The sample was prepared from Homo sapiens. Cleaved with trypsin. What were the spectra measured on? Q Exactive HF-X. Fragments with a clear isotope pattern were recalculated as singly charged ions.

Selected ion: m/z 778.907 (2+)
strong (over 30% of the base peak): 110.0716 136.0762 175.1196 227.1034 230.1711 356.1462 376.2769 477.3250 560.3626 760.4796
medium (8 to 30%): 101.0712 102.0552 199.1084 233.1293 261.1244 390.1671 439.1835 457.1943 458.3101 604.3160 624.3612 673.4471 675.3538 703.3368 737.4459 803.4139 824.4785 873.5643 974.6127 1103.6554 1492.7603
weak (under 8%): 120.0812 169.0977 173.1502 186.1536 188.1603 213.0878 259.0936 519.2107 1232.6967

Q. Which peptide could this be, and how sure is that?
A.
1) YPEETLSLM(ox)TK(tmt) - 99%

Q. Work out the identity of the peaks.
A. [(230.17, "whole tag"), (760.48, "y5-CH4SO"), (136.08, "imm. Y"), (560.36, "y3-CH4SO"), (376.28, "y1"), (356.15, "int. PEE"), (477.33, "y2"), (233.13, "a2"), (673.45, "y4-CH4SO"), (261.12, "b2"), (873.56, "y6-CH4SO"), (824.48, "y5"), (974.61, "y7-CH4SO"), (457.19, "int. PEET"), (102.06, "imm. E"), (624.36, "y3"), (390.17, "b3"), (737.45, "y4"), (1103.66, "y8-CH4SO"), (519.21, "b4"), (1232.70, "y9-CH4SO")]